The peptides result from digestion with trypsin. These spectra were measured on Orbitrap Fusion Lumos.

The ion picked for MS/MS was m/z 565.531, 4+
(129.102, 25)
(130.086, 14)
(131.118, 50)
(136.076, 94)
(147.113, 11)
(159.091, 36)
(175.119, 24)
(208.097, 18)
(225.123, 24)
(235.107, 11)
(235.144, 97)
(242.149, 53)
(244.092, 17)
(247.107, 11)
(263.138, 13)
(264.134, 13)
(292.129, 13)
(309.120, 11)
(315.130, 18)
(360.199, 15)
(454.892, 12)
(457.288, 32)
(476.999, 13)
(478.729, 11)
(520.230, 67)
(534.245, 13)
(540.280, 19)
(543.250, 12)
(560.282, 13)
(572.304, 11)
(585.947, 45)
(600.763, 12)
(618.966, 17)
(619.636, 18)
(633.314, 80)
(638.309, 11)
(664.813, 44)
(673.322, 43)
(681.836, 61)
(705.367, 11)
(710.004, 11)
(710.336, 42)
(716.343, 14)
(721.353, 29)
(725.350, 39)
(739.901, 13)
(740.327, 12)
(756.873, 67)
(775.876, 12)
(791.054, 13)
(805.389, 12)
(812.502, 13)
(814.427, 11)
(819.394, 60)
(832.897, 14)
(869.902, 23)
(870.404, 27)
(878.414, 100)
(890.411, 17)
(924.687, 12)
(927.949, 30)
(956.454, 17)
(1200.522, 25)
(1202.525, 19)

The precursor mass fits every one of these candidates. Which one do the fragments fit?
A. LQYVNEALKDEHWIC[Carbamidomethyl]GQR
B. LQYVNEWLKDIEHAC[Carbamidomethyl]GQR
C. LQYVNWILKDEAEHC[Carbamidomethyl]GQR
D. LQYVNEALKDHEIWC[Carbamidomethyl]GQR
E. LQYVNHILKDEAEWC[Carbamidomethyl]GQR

LQYVNEALKDEHWIC[Carbamidomethyl]GQR, choice A.

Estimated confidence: confident, 99%
Peaks accounted for: 175.12 (y_1), 360.20 (y_3), 520.23 (y_4), 633.31 (y_5), 819.39 (y_6), 956.45 (y_7), 478.73 (y_7++), 543.25 (y_8++), 1200.52 (y_9), 600.76 (y_9++), 664.81 (y_10++), 721.35 (y_11++), 756.87 (y_12++), 878.41 (y_14++), 585.95 (y_14+++), 927.95 (y_15++), 618.97 (y_15+++), 673.32 (y_16+++), 242.15 (b_2), 534.25 (y_8-H2O++), 869.90 (y_14-NH3++), 225.12 (b_2-NH3), 805.39 (b_13-NH3++), 235.14 (int(YV-CO)), 244.09 (int(NE)), 263.14 (int(YV)), 264.13 (int(QY-CO)), 292.13 (int(QY)), 315.13 (int(NEA)), 136.08 (imm Y), 159.09 (imm W), 870.40 (y_14-NH3++ isotope)